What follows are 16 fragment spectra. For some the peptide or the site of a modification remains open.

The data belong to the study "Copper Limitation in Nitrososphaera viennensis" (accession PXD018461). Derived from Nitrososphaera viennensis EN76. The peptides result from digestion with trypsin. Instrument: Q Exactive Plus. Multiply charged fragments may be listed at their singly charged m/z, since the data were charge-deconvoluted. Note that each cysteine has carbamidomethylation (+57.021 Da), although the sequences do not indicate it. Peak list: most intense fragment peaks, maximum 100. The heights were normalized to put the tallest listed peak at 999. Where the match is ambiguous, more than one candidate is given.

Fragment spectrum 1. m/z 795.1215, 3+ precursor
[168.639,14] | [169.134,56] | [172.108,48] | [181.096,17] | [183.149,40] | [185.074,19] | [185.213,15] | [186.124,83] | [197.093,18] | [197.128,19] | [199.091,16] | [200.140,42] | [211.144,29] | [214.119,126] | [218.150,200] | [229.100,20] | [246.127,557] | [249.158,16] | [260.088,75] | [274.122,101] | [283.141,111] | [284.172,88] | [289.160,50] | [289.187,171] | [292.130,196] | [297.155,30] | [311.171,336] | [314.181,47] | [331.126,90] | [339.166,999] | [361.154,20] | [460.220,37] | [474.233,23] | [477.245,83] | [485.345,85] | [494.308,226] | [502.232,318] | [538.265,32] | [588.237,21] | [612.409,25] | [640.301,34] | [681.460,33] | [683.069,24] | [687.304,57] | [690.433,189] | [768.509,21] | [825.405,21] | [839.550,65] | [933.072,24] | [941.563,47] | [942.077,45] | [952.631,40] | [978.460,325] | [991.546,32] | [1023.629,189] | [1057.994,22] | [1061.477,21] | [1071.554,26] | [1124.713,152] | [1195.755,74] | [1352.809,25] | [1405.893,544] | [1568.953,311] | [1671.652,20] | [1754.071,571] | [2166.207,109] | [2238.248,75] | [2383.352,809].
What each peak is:
218.15 y2+ +AK
289.19 y3+ +A
612.41 y6+ +PLI
768.51 y7+ +R
839.55 y8+ +A
952.63 y9+ +L
1124.71 y11+ +TA
1195.76 y12+ +A
1405.89 y14+ +PL
1568.95 y15+ +Y
1754.07 y17+ +GK
941.56 y18++ +Q
339.17 b4+
502.23 b5+ +Y
687.30 b7+ +QG
978.46 b9+ +KY
538.27 b10++ +P
991.55 b19++
2166.21 b21+ +IA
200.14 y2-H2O+
311.17 a4+
474.23 a5+
2383.35 parent+
183.15 int PL-CO
186.12 int GK
211.14 int PL
292.13 int YQ
314.18 int QGK
477.25 int YQGK
Suggested sequence: AN[-17.0265]GLYQGKYPLATALARPLIAAK
Confidence in the match: 70%
Lower-ranked matches: something else (30%)

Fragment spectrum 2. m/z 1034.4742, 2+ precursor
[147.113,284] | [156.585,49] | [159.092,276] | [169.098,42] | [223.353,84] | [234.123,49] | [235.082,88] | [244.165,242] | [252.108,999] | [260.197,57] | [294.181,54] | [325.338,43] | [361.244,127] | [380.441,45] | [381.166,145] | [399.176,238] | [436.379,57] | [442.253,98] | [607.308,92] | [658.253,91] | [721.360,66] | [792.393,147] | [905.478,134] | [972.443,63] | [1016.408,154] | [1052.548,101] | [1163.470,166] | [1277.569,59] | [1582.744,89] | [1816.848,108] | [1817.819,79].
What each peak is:
147.11 y1+ +K
260.20 y2+ +L
361.24 y3+ +T
607.31 y5+ +MD
721.36 y6+ +N
792.39 y7+ +A
905.48 y8+ +L
1052.55 y9+ +F
1582.74 y15+
1816.85 y17+ +FS
252.11 b2+ +HN
399.18 b3+ +F
658.25 b6+ +SGD
1016.41 b10+
1163.47 b11+ +F
235.08 b2-NH3+
381.17 b3-H2O+
Suggested sequence: HNFSGDESAAFLANMDTLK
Confidence in the match: 99%

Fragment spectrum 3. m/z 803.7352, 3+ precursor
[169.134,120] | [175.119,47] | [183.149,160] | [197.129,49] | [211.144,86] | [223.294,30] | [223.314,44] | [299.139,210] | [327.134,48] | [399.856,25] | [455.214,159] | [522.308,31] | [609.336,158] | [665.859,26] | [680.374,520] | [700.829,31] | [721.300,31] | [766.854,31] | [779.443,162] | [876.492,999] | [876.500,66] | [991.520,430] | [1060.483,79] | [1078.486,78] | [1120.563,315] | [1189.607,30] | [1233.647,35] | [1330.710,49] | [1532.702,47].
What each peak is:
175.12 y1+ +R
522.31 y4+ +YIA
609.34 y5+ +S
680.37 y6+ +A
779.44 y7+ +V
876.49 y8+ +P
991.52 y9+ +D
1120.56 y10+ +E
1233.65 y11+ +L
1330.71 y12+ +P
665.86 y12++
327.13 b2+ +YY
721.30 b5+ +QEH
1078.49 b9+
1532.70 b13+
766.85 b13++
1060.48 b9-H2O+
700.83 b12-NH3++
299.14 a2+
169.13 int PV-CO
183.15 int PL-CO
197.13 int PV
211.14 int PL
455.21 int PLED
Suggested sequence: YYQEHKASAPLEDPVASYIAR at M+1
Confidence in the match: 99%

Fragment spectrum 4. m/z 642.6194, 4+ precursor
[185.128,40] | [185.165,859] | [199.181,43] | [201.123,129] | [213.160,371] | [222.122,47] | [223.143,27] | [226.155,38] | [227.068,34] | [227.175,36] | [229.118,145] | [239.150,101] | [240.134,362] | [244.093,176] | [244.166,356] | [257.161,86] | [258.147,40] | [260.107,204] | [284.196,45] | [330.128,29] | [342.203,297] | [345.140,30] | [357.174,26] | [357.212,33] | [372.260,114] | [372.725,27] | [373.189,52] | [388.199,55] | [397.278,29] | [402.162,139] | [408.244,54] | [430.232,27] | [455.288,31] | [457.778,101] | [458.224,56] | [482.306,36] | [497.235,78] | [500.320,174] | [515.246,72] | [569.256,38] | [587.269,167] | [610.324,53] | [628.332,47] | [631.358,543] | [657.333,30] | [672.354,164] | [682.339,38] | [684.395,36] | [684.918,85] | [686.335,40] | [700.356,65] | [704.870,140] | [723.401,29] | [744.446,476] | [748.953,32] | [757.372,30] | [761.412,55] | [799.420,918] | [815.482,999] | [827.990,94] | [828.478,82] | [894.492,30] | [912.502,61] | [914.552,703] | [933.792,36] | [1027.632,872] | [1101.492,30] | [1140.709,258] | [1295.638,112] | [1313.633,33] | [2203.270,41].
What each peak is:
244.17 y2+ +PK
372.26 y3+ +K
500.32 y4+ +Q
631.36 y5+ +M
744.45 y6+ +L
372.73 y6++
815.48 y7+ +A
408.24 y7++
914.55 y8+ +V
457.78 y8++
1027.63 y9+ +L
1140.71 y10+ +I
684.92 y12++ +DL
748.95 y13++ +Q
827.99 y15++ +GT
213.16 b2+ +IV
342.20 b3+ +E
684.40 b6+ +KVD
799.42 b7+ +D
912.50 b8+ +I
657.33 b12++
226.16 y2-H2O+
482.31 y4-H2O+
894.49 b8-H2O+
1295.64 b12-H2O+
704.87 b13-H2O++
761.41 b14-H2O++
185.17 a2+
185.13 int AL
199.18 int LI-CO
201.12 int VE-CO
227.18 int LI
229.12 int VE
240.13 int EK-H2O
244.09 int QD
257.16 int QK
258.15 int EK
260.11 int MQ
284.20 int LVA
330.13 int VDD
345.14 int TQD
357.21 int VEK
373.19 int LMQ
388.20 int MQK
402.16 int GTQD
455.29 int DLIL
458.22 int KVDD
Suggested sequence: IVEKVDDIGTQDLILVALMQKPK at M+1
Confidence in the match: 99%

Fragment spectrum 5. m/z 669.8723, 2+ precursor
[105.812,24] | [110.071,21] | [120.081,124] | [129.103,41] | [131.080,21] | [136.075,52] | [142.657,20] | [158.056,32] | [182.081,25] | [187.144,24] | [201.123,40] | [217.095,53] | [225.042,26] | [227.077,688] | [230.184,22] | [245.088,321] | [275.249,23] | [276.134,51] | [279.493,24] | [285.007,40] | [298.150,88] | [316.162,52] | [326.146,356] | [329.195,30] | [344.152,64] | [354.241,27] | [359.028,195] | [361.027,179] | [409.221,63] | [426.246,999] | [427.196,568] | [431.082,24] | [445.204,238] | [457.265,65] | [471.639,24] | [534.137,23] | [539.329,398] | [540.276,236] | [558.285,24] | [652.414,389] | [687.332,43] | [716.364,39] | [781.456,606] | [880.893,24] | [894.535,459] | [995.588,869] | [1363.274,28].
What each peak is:
329.20 y3+ +GPR
426.25 y4+ +P
539.33 y5+ +I
652.41 y6+ +I
781.46 y7+ +E
894.54 y8+ +L
995.59 y9+ +T
158.06 b2+ +[+43.0058]-GG
245.09 b3+ +S
344.15 b4+ +V
445.20 b5+ +T
558.29 b6+ +L
687.33 b7+ +E
409.22 y4-NH3+
227.08 b3-H2O+
326.15 b4-H2O+
427.20 b5-H2O+
540.28 b6-H2O+
217.10 a3+
316.16 a4+
201.12 int VT
457.27 int TLEI
Suggested sequence: [+43.0058]-GGSVTLEIIPGPR
Confidence in the match: 85%
Lower-ranked matches: something else (15%)

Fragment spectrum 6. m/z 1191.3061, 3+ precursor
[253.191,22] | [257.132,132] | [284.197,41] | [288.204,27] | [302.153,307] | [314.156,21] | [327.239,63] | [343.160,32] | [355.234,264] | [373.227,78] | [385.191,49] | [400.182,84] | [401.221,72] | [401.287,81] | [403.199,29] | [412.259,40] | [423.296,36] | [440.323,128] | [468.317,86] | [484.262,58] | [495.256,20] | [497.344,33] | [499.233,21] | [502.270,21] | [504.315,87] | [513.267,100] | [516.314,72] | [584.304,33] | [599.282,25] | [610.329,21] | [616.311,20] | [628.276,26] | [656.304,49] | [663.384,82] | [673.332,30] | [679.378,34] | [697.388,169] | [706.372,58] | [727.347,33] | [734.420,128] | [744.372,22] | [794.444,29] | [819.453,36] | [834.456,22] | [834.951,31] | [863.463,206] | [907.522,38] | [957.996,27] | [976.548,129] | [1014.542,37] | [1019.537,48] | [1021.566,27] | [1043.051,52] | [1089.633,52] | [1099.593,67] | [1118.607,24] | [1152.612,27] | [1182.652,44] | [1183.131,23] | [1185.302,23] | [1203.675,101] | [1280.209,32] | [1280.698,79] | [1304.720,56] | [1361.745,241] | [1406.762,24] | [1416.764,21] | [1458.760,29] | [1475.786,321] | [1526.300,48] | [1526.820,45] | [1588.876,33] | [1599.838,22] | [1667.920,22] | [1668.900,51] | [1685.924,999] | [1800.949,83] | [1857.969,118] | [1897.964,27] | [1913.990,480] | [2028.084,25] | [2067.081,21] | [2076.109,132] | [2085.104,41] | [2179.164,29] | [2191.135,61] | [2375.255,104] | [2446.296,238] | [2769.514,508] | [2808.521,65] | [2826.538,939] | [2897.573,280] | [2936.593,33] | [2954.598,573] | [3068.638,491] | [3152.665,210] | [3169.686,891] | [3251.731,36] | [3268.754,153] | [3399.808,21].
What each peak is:
504.32 y4+
706.37 y6+ +SD
819.45 y7+ +L
1019.54 y9+ +AE
1118.61 y10+ +V
1416.76 y13+ +GLQ
2076.11 y18+
2191.14 y19+ +D
1152.61 y20++ +I
2375.26 y21+ +A
2446.30 y22+ +A
2769.51 y25+ +PII
2826.54 y26+ +G
2897.57 y27+ +A
2954.60 y28+ +G
3068.64 y29+ +N
3169.69 y30+ +T
3268.75 y31+ +V
3399.81 y32+ +M
302.15 b3+ +VAM
401.22 b4+ +V
502.27 b5+ +T
616.31 b6+ +N
673.33 b7+ +G
744.37 b8+ +A
2808.52 y26-H2O+
2936.59 y28-H2O+
1526.30 y29-NH3++
3152.67 y30-NH3+
3251.73 y31-NH3+
484.26 b5-H2O+
599.28 b6-NH3+
656.30 b7-NH3+
727.35 b8-NH3+
373.23 a4+
284.20 int LGL
343.16 int IDN
403.20 int AMVT
412.26 int LGLQ
Suggested sequence: VAMVTNGAGPIIAAIDNFERLGLQVAELSDQTKK at M+2
Confidence in the match: 99%

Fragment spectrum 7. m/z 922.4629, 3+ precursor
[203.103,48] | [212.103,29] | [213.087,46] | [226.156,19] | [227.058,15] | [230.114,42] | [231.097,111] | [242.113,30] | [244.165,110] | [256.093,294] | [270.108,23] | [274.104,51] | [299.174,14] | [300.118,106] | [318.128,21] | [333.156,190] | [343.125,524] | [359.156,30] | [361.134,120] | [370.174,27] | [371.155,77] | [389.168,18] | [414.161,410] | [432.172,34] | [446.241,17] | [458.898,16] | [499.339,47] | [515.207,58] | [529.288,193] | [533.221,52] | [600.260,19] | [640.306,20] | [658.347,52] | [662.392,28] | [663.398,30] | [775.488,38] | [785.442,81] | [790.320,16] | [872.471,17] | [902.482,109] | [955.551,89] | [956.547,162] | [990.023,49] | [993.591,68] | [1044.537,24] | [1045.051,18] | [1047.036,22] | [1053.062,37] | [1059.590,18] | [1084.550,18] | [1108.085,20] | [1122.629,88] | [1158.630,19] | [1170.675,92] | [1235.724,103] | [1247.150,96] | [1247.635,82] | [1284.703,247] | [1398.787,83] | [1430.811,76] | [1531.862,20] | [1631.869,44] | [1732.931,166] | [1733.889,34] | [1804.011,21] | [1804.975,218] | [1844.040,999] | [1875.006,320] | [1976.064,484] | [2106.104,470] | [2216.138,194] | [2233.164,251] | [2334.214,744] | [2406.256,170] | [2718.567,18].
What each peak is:
244.17 y2+ +PK
499.34 y4+ +RV
662.39 y5+ +Y
775.49 y6+ +L
993.59 y8+ +AF
1122.63 y9+ +E
1235.72 y10+ +L
1631.87 y14+
1732.93 y15+ +T
1804.01 y16+ +A
902.48 y16++
1875.01 y17+ +A
1976.06 y18+ +T
1053.06 y19++ +E
2233.16 y20+ +Q
2334.21 y21+ +T
274.10 b2+ +[+43.0058]-TE
361.13 b3+ +S
432.17 b4+ +A
533.22 b5+ +T
790.32 b7+ +QE
226.16 y2-H2O+
1044.54 y19-NH3++
2216.14 y20-NH3+
1108.09 y20-H2O++
256.09 b2-H2O+
343.13 b3-H2O+
414.16 b4-H2O+
515.21 b5-H2O+
203.10 int TT
212.10 int TQ-H2O
213.09 int ET-H2O
230.11 int TQ
231.10 int ET
359.16 int TQE
389.17 int ESAT
Suggested sequence: [+43.0058]-TESATQETAATTTGHLEAFLYRVPK
Confidence in the match: 90%

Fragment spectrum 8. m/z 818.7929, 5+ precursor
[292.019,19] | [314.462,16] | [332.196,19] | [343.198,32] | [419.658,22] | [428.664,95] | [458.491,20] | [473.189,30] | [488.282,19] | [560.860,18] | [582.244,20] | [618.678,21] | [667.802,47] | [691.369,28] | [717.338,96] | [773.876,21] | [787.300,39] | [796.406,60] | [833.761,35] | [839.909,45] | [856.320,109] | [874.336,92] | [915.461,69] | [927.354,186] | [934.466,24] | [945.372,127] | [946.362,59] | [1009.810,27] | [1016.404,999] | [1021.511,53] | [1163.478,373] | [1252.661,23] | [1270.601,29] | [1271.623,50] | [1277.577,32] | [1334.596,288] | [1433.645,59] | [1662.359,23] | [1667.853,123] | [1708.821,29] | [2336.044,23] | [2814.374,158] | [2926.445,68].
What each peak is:
488.28 y4+
796.41 y7+ +GNH
1277.58 y11+
1334.60 y12+ +G
667.80 y12++
1433.65 y13+ +V
717.34 y13++
773.88 y14++ +L
2814.37 y25+
787.30 b7+
874.34 b8+ +S
945.37 b9+ +A
473.19 b9++
1016.40 b10+ +A
1163.48 b11+ +F
582.24 b11++
1270.60 y12-CH4SO+
856.32 b8-H2O+
428.66 b8-H2O++
927.35 b9-H2O+
332.20 int AFL
Suggested sequence: HNFSGDESAAFLANMDTLKIHLMLVGGNYM[+15.9949]GNHELAR
Confidence in the match: 90%

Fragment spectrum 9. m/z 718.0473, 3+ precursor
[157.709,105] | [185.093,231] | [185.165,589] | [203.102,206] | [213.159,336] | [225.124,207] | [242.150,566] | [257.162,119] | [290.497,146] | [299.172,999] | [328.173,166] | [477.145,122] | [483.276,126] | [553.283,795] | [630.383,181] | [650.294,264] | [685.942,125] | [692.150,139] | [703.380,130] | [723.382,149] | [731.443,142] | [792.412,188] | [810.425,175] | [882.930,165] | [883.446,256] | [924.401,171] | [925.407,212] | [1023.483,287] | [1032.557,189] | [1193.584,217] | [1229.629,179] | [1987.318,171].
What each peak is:
630.38 y5+
1229.63 y11+
328.17 b3+ +[+43.0058]-RGA
553.28 b5+ +PQ
723.38 b7+ +LG
810.43 b8+ +S
882.93 b17++
257.16 y2-H2O+
792.41 b8-H2O+
299.17 int QLG
Suggested sequence: [+43.0058]-RGAPQLGSLGSGNHFLELQK
Confidence in the match: 35%
Lower-ranked matches: something else (65%)

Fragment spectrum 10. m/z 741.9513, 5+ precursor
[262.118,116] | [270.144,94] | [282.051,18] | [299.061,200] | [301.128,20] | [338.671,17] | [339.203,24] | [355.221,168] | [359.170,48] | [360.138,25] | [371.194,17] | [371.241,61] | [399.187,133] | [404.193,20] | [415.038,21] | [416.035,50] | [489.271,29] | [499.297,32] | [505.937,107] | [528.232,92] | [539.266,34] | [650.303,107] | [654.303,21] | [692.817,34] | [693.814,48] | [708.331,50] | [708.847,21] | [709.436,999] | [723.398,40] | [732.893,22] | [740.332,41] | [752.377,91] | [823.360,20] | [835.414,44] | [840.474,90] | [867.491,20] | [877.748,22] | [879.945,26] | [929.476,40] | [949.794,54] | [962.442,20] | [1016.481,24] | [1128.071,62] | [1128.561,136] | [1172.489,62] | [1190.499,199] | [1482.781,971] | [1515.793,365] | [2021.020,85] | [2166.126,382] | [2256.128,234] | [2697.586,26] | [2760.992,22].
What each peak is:
371.24 y3+ +PVR
499.30 y4+ +Q
709.44 y6+ +PL
355.22 y6++
840.47 y7+ +M
489.27 y8++ +H
1515.79 y13+
505.94 y13+++
879.95 y16++ +AGN[+0.9840]
929.48 y17++ +V
2021.02 y18+ +Y
1128.07 y20++ +PH
752.38 y20+++
877.75 y23+++ +FND
262.12 b2+ +NF
359.17 b3+ +P
835.41 y15-H2O++
270.14 int PAT
301.13 int HY
339.20 int PLQ
360.14 int TEE
399.19 int PATE
528.23 int PATEE
Suggested sequence: NFPATEEAGSAFNDPHYVAGN[+0.9840]TRGSHHMPLQPVR
Confidence in the match: 90%

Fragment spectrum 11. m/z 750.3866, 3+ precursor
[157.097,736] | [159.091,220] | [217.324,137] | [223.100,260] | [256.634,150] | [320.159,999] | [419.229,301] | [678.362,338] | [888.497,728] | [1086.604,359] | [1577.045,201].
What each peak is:
678.36 y6+
888.50 y8+ +PL
1086.60 y10+ +PT
157.10 b1+ +[+43.0058]-I
320.16 b2+ +Y
419.23 b3+ +V
159.09 imm. W
Suggested sequence: [+43.0058]-IYVWNGVSNSPTPLSEITTK
Confidence in the match: 40%
Lower-ranked matches: something else (60%)

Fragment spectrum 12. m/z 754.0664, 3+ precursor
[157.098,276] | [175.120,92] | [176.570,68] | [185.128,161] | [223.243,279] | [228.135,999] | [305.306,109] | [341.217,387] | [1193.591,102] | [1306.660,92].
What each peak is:
175.12 y1+ +R
1193.59 y10+
1306.66 y11+ +I
157.10 b1+ +[+43.0058]-I
228.14 b2+ +A
341.22 b3+ +L
185.13 int AL
Suggested sequence: [+43.0058]-IALVNSALEIEKTEMSAEIR
Confidence in the match: 40%
Lower-ranked matches: something else (60%)

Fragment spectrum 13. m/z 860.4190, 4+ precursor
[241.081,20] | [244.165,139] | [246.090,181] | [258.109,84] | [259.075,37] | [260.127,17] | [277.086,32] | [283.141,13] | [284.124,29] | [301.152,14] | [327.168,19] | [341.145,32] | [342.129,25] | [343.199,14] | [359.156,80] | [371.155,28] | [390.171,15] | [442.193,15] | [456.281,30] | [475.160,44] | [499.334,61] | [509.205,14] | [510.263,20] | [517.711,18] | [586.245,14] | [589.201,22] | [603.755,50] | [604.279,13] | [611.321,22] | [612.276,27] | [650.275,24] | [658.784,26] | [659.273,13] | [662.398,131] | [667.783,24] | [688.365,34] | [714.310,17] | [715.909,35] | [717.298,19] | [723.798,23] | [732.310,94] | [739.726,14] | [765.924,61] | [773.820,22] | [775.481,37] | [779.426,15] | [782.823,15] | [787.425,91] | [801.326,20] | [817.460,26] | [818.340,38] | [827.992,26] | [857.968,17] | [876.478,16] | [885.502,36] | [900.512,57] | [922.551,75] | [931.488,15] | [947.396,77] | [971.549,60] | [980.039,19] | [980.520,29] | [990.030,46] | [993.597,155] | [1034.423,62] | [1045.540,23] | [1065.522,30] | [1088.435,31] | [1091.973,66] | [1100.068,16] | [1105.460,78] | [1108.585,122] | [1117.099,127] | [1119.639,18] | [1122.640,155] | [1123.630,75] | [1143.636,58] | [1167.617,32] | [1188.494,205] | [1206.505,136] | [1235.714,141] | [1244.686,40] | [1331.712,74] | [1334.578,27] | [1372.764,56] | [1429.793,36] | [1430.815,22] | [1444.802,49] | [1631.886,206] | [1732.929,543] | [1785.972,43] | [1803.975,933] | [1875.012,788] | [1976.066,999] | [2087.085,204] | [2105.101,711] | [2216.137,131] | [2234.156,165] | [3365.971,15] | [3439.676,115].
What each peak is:
244.17 y2+ +PK
499.33 y4+ +RV
662.40 y5+ +Y
775.48 y6+ +L
922.55 y7+ +F
993.60 y8+ +A
1122.64 y9+ +E
1235.71 y10+ +L
1372.76 y11+ +H
1429.79 y12+ +G
765.92 y13++ +T
1631.89 y14+ +T
1732.93 y15+ +T
1803.98 y16+ +A
1875.01 y17+ +A
1976.07 y18+ +T
2105.10 y19+ +E
1117.10 y20++ +Q
1167.62 y21++ +T
246.09 b2+ +MN
475.16 b4+ +NN[+0.9840]
589.20 b5+ +N
717.30 b6+ +K
359.16 b6++
818.34 b7+ +T
947.40 b8+ +E
1034.42 b9+ +S
517.71 b9++
1105.46 b10+ +A
1206.51 b11+ +T
603.76 b11++
1334.58 b12+ +Q
667.78 b12++
732.31 b13++ +E
782.82 b14++ +T
857.97 y15-H2O++
1785.97 y16-H2O+
2087.09 y19-H2O+
2216.14 y20-NH3+
1108.59 y20-NH3++
342.13 b3-H2O+
801.33 b7-NH3+
509.21 b9-NH3++
1088.44 b10-NH3+
1188.49 b11-H2O+
658.78 b12-H2O++
659.27 b12-NH3++
723.80 b13-NH3++
773.82 b14-H2O++
258.11 int QE
283.14 int ATQ-H2O
301.15 int ATQ
Suggested sequence: MNNN[+0.9840]NKTESATQETAATTTGHLEAFLYRVPK
Confidence in the match: 60%
Lower-ranked matches: MNN[+0.9840]NNKTESATQETAATTTGHLEAFLYRVPK (30%)
The fragments leave the site open.

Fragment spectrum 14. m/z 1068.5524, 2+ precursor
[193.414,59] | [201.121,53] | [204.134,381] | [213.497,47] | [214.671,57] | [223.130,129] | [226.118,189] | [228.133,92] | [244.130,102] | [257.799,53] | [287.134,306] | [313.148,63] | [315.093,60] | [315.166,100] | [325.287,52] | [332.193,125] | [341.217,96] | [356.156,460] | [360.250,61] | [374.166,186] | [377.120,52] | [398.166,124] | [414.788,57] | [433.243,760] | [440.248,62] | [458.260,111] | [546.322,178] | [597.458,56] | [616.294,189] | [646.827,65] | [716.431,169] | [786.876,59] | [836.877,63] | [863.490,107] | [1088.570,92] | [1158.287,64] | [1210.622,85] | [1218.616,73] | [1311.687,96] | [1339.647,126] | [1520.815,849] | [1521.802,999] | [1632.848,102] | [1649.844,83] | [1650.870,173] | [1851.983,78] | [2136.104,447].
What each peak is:
204.13 y2+ +GK
332.19 y3+ +Q
433.24 y4+ +T
546.32 y5+ +I
716.43 y7+ +GL
863.49 y8+ +F
1520.82 y14+
1649.84 y15+ +E
287.13 b2+ +[+43.0058]-DK
374.17 b3+ +S
616.29 b5+ +IE
315.17 y3-NH3+
646.83 y12-H2O++
1632.85 y15-NH3+
356.16 b3-H2O+
786.88 b14-H2O++
2136.10 parent+
458.26 int KSIE
Suggested sequence: [+43.0058]-DKSIEPLGNEFFGLITQGK
Confidence in the match: 65%
Lower-ranked matches: something else (35%)

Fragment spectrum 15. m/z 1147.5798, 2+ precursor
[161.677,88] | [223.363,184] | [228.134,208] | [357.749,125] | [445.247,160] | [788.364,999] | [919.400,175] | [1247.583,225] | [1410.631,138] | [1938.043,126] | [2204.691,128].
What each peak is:
788.36 y7+
919.40 y8+ +M
1247.58 y12+
1410.63 y13+ +Y
228.13 b2+ +LN
445.25 int PSIF
Suggested sequence: LNLPSIFVYGGTIMPGEWN[+0.9840]GK
Confidence in the match: 75%
Lower-ranked matches: something else (25%)

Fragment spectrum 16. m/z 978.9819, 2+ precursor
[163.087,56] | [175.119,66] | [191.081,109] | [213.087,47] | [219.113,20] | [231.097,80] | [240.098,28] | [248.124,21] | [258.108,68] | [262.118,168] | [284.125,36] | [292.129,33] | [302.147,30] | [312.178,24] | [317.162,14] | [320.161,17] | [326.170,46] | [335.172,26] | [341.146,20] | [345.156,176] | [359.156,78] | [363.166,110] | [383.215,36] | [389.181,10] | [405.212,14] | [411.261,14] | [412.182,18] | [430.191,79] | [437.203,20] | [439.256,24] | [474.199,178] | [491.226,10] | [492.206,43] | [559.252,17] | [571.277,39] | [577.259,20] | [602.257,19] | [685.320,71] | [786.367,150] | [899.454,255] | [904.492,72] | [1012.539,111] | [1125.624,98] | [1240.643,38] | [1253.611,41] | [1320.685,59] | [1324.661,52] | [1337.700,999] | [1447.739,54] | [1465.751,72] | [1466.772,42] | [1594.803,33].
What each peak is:
175.12 y1+ +R
312.18 y2+ +H
383.22 y3+ +A
571.28 y5+ +GM
685.32 y6+ +N
786.37 y7+ +T
899.45 y8+ +L
1012.54 y9+ +I
1125.62 y10+ +L
1240.64 y11+ +D
1337.70 y12+ +P
1465.75 y13+ +Q
1594.80 y14+ +E
191.08 b1+ +[+43.0058]-F
262.12 b2+ +A
363.17 b3+ +T
492.21 b4+ +E
1447.74 y13-H2O+
345.16 b3-H2O+
474.20 b4-H2O+
602.26 b5-H2O+
163.09 a1+
335.17 a3+
213.09 int PD
231.10 int TE
240.10 int EQ-H2O
258.11 int EQ
326.17 int PDL
341.15 int QPD
359.16 int TEQ
430.19 int ATEQ
439.26 int PDLI
Suggested sequence: [+43.0058]-FATEQPDLILTNGMAHR
Confidence in the match: 85%
Lower-ranked matches: something else (15%)